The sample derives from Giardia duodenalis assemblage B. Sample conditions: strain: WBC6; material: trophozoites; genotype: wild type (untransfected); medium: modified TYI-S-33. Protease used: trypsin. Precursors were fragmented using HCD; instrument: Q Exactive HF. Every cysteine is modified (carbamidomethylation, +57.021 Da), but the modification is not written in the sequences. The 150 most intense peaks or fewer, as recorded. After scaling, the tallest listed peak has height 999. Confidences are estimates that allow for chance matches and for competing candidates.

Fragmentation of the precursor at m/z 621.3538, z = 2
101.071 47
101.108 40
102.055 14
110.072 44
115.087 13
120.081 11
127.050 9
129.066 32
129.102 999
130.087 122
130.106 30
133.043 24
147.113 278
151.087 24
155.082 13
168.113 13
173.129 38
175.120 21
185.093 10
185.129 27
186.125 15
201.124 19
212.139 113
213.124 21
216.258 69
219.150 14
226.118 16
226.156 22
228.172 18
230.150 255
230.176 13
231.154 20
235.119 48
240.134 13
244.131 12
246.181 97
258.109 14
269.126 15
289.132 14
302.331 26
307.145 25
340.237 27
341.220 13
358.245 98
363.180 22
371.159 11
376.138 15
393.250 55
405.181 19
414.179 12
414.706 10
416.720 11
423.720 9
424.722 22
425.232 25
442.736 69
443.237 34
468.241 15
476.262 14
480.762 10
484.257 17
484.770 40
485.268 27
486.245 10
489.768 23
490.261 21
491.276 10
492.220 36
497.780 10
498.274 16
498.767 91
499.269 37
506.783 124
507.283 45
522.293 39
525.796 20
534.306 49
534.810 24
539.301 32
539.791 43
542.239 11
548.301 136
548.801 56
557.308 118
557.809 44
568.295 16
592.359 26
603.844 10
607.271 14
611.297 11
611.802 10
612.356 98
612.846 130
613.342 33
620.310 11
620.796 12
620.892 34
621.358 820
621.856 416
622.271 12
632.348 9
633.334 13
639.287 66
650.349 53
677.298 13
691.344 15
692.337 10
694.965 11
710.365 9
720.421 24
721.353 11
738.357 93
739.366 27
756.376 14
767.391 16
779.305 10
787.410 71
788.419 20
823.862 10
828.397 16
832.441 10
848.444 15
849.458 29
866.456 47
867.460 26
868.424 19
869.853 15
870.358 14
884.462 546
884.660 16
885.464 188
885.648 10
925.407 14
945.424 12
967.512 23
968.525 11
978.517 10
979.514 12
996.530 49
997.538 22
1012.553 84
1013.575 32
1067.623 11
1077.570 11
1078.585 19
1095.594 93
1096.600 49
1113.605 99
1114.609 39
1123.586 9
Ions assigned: 101.071 immonium Q | 101.108 a(1) | 102.055 immonium E | 110.072 immonium H | 120.081 immonium F | 129.102 y(1)-18 | 130.087 y(1)-17 | 130.106 y(1)-18 iso1 | 147.113 y(1) | 212.139 b(2)-18 | 213.124 b(2)-17 | 226.156 internal KP | 228.172 y(2)-18 | 230.150 b(2) | 231.154 b(2) iso1 | 235.119 internal PH | 246.181 y(2) | 258.109 internal QE | 340.237 b(3)-18 | 341.220 b(3)-17 | 358.245 b(3) | 363.180 internal PHQ | 393.250 y(3) | 416.720 b(7)-17^2 | 425.232 b(7)^2 | 442.736 y(7)^2 | 443.237 y(7)^2 iso1 | 491.276 internal KPHQ | 492.220 internal PHQE | 497.780 y(8)-18^2 | 498.274 y(8)-17^2 | 498.767 b(8)^2 | 499.269 b(8)^2 iso1 | 506.783 y(8)^2 | 507.283 y(8)^2 iso1 | 522.293 y(4) | 539.301 b(9)-18^2 | 539.791 b(9)-17^2 | 542.239 internal HQEF | 548.301 b(9)^2 | 548.801 b(9)^2 iso1 | 557.308 y(9)^2 | 557.809 y(9)^2 iso1 | 592.359 b(5) | 612.846 p-17^2 | 621.358 p^2 | 621.856 p^2 iso1 | 639.287 internal PHQEF | 650.349 y(5) | 720.421 b(6) | 738.357 internal PHQEFV | 739.366 internal PHQEFV iso1 | 787.410 y(6) | 788.419 y(6) iso1 | 849.458 b(7) | 866.456 y(7)-18 | 867.460 y(7)-18 iso1 | 884.462 y(7) | 885.464 y(7) iso1 | 968.525 a(8) | 978.517 b(8)-18 | 979.514 b(8)-18 iso1 | 996.530 b(8) | 997.538 b(8) iso1 | 1012.553 y(8) | 1095.594 b(9) | 1096.600 b(9) iso1 | 1113.605 y(9) | 1114.609 y(9) iso1
Sequences that fit: {"KTKPHQEFVK": 0.99}
Formula: C57H92N16O15
Intensity explained: 81%
Backbone bonds with an ion: 9 of 9
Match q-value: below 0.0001
Precursor neutral mass: 1240.693 Da